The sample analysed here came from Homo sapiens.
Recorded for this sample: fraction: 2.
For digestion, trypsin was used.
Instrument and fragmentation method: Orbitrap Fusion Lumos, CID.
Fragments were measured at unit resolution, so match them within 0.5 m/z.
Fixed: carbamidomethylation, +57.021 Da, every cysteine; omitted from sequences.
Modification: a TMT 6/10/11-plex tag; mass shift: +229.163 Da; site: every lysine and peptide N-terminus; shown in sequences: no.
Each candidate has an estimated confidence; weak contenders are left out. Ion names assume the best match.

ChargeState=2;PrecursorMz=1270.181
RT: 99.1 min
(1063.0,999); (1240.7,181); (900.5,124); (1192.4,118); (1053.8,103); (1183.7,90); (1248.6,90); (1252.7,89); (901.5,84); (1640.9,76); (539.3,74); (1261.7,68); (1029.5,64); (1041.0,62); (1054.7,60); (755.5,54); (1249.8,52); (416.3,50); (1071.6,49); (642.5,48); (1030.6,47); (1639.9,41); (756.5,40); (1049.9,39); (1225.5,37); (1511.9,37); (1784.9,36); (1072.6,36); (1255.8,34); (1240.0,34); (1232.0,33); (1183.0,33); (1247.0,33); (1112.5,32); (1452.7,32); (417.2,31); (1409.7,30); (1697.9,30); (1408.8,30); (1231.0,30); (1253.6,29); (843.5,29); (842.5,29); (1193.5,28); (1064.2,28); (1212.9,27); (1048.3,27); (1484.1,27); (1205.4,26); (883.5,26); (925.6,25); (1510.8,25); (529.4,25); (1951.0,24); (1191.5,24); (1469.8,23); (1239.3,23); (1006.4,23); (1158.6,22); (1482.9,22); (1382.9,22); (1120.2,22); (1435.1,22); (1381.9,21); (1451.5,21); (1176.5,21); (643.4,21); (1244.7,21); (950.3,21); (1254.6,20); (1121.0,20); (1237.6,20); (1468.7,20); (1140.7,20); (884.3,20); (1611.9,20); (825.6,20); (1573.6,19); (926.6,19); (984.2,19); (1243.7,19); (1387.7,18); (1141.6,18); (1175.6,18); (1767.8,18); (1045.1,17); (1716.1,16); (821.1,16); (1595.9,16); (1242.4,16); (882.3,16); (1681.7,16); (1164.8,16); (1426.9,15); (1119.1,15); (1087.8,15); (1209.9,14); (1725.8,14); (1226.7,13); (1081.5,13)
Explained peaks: y3+ +LER at 417.2 | y7+ at 843.5 | y8+ +G at 900.5 | y9+ +E at 1029.5 | y10+ +E at 1158.6 | y15+ at 1697.9 | y16+ +S at 1784.9 | y19++ +LLL at 1063.0 | y20++ +D at 1120.2 | b2+ +AD at 416.3 | b3+ +L at 529.4 | b4+ +L at 642.5 | b5+ +L at 755.5 | b6+ +S at 842.5 | b8+ +TQ at 1071.6 | b11+ +PGR at 1381.9 | b12+ +E at 1510.8 | b13+ +E at 1639.9 | y8-NH3+ at 883.5 | b7-H2O+ at 925.6 | a12+ at 1482.9 | b4+ 13C at 643.4 | y8+ 13C at 901.5 | b7-H2O+ 13C at 926.6 | y9+ 13C at 1030.6 | b8+ 13C at 1072.6 | b11+ 13C at 1382.9
Rank 1: ADLLLSTQPGREEGSPLELER - high, 99%
Formula: C106[13C]4H184N29[15N]O38 | Explained intensity: 45% | Bond coverage: 12 of 20 | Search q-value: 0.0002 | Protein: Amino acid transporter heavy chain SLC3A2 (SLC3A2, P08195) | Organism: Homo sapiens | Observed mass: 2538.347 Da